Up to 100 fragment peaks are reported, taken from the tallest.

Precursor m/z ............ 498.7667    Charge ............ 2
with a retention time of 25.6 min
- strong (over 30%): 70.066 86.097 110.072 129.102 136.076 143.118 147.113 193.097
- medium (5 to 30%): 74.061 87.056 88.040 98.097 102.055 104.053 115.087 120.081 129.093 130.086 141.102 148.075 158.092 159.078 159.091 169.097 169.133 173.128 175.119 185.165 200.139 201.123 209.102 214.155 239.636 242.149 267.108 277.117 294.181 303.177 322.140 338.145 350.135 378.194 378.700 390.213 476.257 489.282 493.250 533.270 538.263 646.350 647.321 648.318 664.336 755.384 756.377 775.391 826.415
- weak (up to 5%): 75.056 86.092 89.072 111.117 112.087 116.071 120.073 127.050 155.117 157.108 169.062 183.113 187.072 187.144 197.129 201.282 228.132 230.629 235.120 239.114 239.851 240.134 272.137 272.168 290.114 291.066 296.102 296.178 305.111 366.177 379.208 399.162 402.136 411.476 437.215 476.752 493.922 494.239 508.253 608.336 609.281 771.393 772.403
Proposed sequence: [Carbamidomethyl]-LAHEVGWK
Match probability: 0.85
Elemental formula: C46H69N13O12
Calculated mass: 995.5189 Da
Backbone bonds with an ion: 7 of 7
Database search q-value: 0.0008
Residues the ladder does not order: none
Labelled peaks:
86.10 → immonium L/I
102.06 → immonium E
110.07 → immonium H
129.10 → y1-H2O
130.09 → y1-NH3
143.12 → a1
147.11 → y1
159.09 → immonium W
214.16 → a2
242.15 → b2
338.15 → int AHE
366.18 → int HEV
378.19 → y6++
379.21 → b3
390.21 → y3
437.22 → int AHEV
489.28 → y4
508.25 → b4
664.34 → b6
755.38 → y6
826.42 → y7

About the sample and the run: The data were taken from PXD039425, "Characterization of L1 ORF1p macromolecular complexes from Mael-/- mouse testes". Organism(s): Mus musculus. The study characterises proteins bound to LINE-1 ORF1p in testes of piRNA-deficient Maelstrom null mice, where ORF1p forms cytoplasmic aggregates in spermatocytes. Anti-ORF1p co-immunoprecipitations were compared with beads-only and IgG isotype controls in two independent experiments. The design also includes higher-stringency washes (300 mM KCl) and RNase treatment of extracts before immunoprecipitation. Experimental condition: strain: C57BL/6; material: testis extract; genotype: Mael knockout; time: 3 months of age; treatment: anti-ORF1p immunoprecipitation; rnase treatment: RNase A, T1 and I. Enzyme used for proteolysis: trypsin. Mass spectrometer: Q Exactive. Fragmentation method: HCD.